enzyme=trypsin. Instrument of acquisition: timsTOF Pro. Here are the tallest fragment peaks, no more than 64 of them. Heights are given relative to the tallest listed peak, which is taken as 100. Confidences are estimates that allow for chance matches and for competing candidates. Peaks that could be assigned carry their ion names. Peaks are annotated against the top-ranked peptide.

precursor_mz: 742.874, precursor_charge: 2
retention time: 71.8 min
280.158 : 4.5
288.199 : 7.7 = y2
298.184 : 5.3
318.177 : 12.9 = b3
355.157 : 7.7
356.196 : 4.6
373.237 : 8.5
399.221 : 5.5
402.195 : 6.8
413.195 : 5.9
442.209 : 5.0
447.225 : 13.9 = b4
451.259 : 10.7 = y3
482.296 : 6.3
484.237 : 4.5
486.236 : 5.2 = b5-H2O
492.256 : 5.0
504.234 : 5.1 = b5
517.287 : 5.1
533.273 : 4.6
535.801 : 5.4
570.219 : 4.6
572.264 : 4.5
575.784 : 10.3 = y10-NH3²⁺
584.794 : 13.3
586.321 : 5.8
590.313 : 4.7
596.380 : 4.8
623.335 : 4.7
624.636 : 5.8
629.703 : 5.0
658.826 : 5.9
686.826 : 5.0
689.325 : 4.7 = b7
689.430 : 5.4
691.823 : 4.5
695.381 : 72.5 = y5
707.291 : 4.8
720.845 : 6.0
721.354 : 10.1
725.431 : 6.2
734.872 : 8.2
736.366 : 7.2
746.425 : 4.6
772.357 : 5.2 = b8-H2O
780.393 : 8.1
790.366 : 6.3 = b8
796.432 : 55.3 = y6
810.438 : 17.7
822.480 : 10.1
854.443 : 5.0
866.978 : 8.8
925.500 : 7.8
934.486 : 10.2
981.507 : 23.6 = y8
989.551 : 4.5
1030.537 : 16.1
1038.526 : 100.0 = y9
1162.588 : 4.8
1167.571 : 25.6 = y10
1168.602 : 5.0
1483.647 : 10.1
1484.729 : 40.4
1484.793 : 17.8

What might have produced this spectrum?
LGFEGGQTPFYLR, 99%

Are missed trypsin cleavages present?
Missed cleavages: none.

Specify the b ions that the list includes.
b3, b4, b5, b7 and b8.

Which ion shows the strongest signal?
The peak at m/z 1038.526 is y9: the last 9 residues (GGQTPFYLR), charge 1+.